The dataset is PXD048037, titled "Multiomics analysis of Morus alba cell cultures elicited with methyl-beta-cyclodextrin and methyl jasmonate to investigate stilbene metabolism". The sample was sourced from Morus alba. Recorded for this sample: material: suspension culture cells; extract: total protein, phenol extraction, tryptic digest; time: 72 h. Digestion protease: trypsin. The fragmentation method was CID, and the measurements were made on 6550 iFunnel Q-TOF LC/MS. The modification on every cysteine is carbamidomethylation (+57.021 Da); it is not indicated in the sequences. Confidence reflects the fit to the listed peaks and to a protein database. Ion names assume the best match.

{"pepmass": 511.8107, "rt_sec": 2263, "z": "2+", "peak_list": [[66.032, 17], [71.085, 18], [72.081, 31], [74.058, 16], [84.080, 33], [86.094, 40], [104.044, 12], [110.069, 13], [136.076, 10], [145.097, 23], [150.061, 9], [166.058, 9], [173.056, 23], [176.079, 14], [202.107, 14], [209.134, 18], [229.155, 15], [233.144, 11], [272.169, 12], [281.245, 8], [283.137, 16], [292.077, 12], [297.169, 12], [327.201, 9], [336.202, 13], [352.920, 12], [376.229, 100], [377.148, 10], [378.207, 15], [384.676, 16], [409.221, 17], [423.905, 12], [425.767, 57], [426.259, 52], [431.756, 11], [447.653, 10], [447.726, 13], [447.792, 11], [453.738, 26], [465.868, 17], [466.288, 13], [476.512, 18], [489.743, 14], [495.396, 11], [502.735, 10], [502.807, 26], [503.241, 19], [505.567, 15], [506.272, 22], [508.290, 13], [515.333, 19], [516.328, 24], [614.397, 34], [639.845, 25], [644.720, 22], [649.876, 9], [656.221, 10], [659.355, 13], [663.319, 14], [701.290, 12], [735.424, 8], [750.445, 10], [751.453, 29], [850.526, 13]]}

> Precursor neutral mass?
That works out to 1021.607 Da: (m/z − 1.00728) × 2.

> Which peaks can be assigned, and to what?
376.23 y6++, 425.77 y7++, 86.09 immonium L/I, 614.40 y5, 72.08 immonium V, 751.45 y6, 502.81 p-H2O++, 145.10 a2, 515.33 y4, 409.22 b4, 850.53 y7, 110.07 immonium H, 508.29 b5, 336.20 VHV internal, 327.20 VNL internal, 735.42 b7

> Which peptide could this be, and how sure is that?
{"TAVHVNLIR": "98%"}

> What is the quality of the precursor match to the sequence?
From the calculated m/z, 511.8089, an error of +3.5 ppm follows.

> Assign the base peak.
m/z 376.229 is assigned as y6++, that is, the last 6 residues (HVNLIR), charge 2+.